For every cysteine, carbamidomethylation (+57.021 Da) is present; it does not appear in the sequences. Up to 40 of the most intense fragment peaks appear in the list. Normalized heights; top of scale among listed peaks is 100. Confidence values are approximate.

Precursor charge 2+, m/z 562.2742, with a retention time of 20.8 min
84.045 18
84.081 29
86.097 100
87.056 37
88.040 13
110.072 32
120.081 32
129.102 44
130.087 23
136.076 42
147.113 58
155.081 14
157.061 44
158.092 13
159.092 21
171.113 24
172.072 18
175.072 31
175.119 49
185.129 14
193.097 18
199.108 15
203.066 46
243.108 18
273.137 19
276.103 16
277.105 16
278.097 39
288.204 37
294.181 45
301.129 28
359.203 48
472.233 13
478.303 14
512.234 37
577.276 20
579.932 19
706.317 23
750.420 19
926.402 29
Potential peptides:
  SDGNSNAAIFK (0.99)
Mods: none
Chemical formula: C47H74N14O18
Theoretical neutral mass: 1122.5306 Da
Precursor mass error: +2.9 ppm
Matched intensity: 42%
Bond coverage: 5 of 10
Stretches of unproven order: S1-D2, G3-N4, S5-A7, A8-I9
Matched peaks: 86.097 is immonium L/I, 147.113 is y1+, 203.066 is b2+, 294.181 is y2+, 129.102 is y1-H2O+, 87.056 is immonium N, 120.081 is immonium F, 175.072 is a2+, 84.081 is immonium K-NH3, 130.087 is y1-NH3+, 750.420 is y7+, 478.303 is y4+, 88.040 is immonium D
Likely also present: TPGYESMPSR (2+, m/z 562.76): 175.119 is y1+, 199.108 is b2+, 359.203 is y3+, 577.276 is y5+, 706.317 is y6+, 926.402 is y8+

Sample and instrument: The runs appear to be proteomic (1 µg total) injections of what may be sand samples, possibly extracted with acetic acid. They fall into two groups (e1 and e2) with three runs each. Protease for the digest: trypsin. Ion dissociation was performed by HCD.